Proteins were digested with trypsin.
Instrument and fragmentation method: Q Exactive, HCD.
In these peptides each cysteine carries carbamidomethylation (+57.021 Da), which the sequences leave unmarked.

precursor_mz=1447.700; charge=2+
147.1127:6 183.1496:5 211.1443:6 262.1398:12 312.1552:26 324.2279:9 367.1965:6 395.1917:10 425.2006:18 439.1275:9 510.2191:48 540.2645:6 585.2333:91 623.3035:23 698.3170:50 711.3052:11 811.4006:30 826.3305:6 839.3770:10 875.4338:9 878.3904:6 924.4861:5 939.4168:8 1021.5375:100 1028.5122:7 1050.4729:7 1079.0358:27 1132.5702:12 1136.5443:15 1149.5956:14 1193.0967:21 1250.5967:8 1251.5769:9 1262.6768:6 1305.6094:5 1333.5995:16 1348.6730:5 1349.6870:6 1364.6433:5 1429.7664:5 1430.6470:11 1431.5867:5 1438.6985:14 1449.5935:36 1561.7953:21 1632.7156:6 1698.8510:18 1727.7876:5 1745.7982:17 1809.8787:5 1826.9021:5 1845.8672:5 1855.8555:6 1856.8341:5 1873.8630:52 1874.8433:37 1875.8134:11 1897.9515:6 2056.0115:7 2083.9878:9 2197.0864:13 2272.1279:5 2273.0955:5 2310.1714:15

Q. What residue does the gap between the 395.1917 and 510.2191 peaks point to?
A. Gap of 115.0274 observed, consistent with residue mass 115.0269 for aspartate (D).

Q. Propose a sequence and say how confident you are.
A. [Gln->pyro-Glu]-QSPVDIDTGTAQHDPSLQPLLICYDK (very high, 99%)

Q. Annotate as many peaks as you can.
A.
ion	m/z
y1	147.1127
int(PL-CO)	183.1496
int(PL)	211.1443
y2	262.1398
int(PVD)	312.1552
int(PLL)	324.2279
a4	367.1965
b4	395.1917
y3	425.2006
int(CYD)	439.1275
b5	510.2191
int(PVDID)	540.2645
y4	585.2333
b6	623.3035
y5	698.3170
y6	811.4006
b8	839.3770
b9-H2O	878.3904
y7	924.4861
y8	1021.5375
y18^2+	1028.5122
b11-H2O	1050.4729
y19^2+	1079.0358
y9-NH3	1132.5702
y20^2+	1136.5443
y9	1149.5956
y21^2+	1193.0967
y22^2+	1250.5967
y10	1262.6768
a13	1305.6094
b13	1333.5995
y24^2+	1348.6730
b14-NH3	1431.5867
precursor-H2O^2+	1438.6985
y13	1561.7953
b16	1632.7156
y14	1698.8510
b17-H2O	1727.7876
b17	1745.7982
y15-NH3	1809.8787
y15	1826.9021
a18	1845.8672
b18-H2O	1855.8555
b18-NH3	1856.8341
b18	1873.8630
y16	1897.9515
y18	2056.0115
b20	2083.9878
b21	2197.0864
b22	2310.1714

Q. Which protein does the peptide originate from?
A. Carbonic anhydrase 2 (Ca2, P27139), residues 28 to 53.

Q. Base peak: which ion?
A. The signal at m/z 1021.5375 corresponds to y8, namely the last 8 residues (PLLICYDK), charge 1+.